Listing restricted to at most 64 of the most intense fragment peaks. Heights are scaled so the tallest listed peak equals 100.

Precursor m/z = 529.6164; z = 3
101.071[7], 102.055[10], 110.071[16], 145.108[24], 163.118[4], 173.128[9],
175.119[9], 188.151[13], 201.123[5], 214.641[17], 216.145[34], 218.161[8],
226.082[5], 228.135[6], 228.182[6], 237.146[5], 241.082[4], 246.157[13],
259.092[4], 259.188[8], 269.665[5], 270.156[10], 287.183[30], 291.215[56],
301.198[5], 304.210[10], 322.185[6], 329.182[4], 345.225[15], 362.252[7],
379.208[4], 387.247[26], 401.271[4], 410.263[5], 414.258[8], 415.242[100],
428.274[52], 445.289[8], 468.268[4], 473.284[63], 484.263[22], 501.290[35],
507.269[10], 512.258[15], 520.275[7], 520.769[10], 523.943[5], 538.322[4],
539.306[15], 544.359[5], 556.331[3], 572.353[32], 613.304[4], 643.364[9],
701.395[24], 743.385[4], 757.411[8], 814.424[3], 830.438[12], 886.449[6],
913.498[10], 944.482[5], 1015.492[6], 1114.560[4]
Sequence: [+144.1021]-TVQVEENSQHK[+144.1021] 99%
PTMs: an iTRAQ 4-plex tag on the N-terminus and an iTRAQ 4-plex tag on K11; Elemental formula: C61[13C]6H111N19[15N]2O23; Error: -1.9 ppm; Matched intensity: 53%; Bonds covered: 10 of 10; Precursor neutral mass: 1585.827 Da
Peak annotations: 101.071 is imm. Q, 102.055 is imm. E, 110.071 is imm. H, 145.108 is whole tag, 214.641 is y2^2, 218.161 is a1, 228.135 is internal VQ, 241.082 is internal EE-H2O, 246.157 is b1, 259.092 is internal EE, 270.156 is y3-NH3^2, 291.215 is y1, 322.185 is y4^2, 345.225 is b2, 379.208 is y5^2, 410.263 is y2-H2O, 428.274 is y2, 445.289 is a3, 473.284 is b3, 523.943 is parent-NH3^3, 538.322 is y3-H2O, 539.306 is y3-NH3, 544.359 is a4, 556.331 is y3, 572.353 is b4, 613.304 is y9-NH3^2, 643.364 is y4, 701.395 is b5, 757.411 is y5, 830.438 is b6, 886.449 is y6, 944.482 is b7, 1015.492 is y7, 1114.560 is y8

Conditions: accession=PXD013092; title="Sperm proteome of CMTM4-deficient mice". Source organism: Mus musculus. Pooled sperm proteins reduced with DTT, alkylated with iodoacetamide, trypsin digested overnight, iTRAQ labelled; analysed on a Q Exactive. Sample conditions: material: sperm; itraq mix: Cmtm4 knockout and wild type. Proteins were cut into peptides with trypsin. The instrument in this experiment was Q Exactive.